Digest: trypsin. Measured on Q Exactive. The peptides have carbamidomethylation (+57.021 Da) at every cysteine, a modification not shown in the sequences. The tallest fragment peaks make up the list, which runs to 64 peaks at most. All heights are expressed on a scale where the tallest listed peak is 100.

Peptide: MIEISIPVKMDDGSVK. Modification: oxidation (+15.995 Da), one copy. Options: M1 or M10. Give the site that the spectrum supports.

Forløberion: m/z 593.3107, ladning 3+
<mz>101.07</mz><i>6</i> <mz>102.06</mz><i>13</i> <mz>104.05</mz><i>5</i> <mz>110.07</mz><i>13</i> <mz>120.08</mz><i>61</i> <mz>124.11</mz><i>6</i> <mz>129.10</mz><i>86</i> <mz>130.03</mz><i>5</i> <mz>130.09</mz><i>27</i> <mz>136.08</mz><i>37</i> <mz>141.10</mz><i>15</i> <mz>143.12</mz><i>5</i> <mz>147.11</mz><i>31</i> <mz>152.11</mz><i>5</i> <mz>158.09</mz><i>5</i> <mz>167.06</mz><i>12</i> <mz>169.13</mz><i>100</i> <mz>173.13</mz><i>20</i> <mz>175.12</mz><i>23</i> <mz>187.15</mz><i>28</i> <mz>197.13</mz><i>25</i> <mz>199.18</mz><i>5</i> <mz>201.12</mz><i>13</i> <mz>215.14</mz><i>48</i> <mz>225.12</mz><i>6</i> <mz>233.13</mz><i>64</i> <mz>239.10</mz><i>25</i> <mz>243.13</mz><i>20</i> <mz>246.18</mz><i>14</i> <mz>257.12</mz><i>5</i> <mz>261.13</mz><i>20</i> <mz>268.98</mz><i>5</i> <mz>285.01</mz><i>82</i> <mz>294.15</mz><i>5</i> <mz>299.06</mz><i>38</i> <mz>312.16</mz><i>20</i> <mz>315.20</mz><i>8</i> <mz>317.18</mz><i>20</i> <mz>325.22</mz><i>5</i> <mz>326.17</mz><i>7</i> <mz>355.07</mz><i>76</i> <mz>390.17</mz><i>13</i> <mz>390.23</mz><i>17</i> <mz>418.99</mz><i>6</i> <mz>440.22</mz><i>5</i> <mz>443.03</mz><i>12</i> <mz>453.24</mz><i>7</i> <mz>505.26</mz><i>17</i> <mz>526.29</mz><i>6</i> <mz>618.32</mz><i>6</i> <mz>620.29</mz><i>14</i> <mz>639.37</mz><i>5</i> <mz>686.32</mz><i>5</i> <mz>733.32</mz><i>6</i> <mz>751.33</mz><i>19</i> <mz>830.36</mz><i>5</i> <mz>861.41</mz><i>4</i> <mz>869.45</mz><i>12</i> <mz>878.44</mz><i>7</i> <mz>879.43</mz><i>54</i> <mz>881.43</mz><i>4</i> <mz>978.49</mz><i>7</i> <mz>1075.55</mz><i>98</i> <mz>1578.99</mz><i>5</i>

With the modification on M1 there is a fit to b2+ at 261.13, y8+ at 879.43 and y10+ at 1075.55; with it on M10 there is not. It is on M1, making the peptide M(+15.99)IEISIPVKMDDGSVK.

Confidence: confident
Peak identities: 102.06 = imm E | 104.05 = imm M | 129.10 = y1-H2O+ | 130.09 = y1-NH3+ | 147.11 = y1+ | 197.13 = b2-CH4SO+ | 233.13 = a2+ | 246.18 = y2+ | 261.13 = b2+ | 315.20 = y3-H2O+ | 325.22 = int. PVK | 326.17 = b3-CH4SO+ | 390.17 = b3+ | 390.23 = y4+ | 440.22 = y8++ | 505.26 = y5+ | 526.29 = b5-CH4SO+ | 620.29 = y6+ | 639.37 = b6-CH4SO+ | 686.32 = int. PVKMDD | 733.32 = y7-H2O+ | 751.33 = y7+ | 861.41 = y8-H2O+ | 879.43 = y8+ | 978.49 = y9+ | 1075.55 = y10+